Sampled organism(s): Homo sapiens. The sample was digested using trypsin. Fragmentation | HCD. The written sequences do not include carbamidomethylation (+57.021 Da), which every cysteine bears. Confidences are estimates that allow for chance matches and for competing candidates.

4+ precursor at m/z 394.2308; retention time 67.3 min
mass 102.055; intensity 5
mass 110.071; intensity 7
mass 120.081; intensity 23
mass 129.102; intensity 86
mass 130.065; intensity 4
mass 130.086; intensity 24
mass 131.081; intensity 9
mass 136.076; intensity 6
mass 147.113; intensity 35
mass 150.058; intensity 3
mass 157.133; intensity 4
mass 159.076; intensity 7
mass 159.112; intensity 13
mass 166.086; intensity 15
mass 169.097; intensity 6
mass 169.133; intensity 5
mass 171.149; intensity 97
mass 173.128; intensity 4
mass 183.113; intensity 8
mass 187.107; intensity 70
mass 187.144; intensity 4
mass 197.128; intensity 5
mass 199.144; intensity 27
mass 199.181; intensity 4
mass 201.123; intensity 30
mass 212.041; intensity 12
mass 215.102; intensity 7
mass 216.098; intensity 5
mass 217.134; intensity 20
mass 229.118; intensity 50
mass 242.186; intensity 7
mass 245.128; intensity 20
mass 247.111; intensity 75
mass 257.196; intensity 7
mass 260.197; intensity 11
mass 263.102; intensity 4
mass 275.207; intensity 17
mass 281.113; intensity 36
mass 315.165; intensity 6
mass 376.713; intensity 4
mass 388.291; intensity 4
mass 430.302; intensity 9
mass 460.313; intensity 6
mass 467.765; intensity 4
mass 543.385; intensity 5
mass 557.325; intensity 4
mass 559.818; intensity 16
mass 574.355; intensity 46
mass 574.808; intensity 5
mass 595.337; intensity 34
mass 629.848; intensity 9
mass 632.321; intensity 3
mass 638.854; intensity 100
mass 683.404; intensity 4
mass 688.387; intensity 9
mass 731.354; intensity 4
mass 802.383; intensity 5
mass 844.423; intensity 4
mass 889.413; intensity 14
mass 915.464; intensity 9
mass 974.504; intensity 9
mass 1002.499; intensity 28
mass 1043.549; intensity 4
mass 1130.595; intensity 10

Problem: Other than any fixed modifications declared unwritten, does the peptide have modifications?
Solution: No modification to report.

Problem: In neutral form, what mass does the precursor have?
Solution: By the relation M = (m/z − 1.00728) × 4, M is 1572.894 Da.

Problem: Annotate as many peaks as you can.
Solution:
147.113,y1 +K
275.207,y2 +K
388.291,y3 +I
559.818,y9 2+
595.337,y10 2+ +A
638.854,y11 2+ +S
688.387,y12 2+ +V
199.144,b2 +VV
129.102,y1-H2O
130.086,y1-NH3
257.196,y2-H2O
629.848,y11-H2O 2+
171.149,a2
102.055,immonium E

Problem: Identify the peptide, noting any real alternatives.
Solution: VVVSASTREWAIKK
Certainty: 99%

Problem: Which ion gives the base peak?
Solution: The m/z 638.854 peak is y11 2+, meaning the last 11 residues (SASTREWAIKK), charge 2+.

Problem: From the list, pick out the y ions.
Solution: y1, y2, y3, y9, y10, y11 and y12.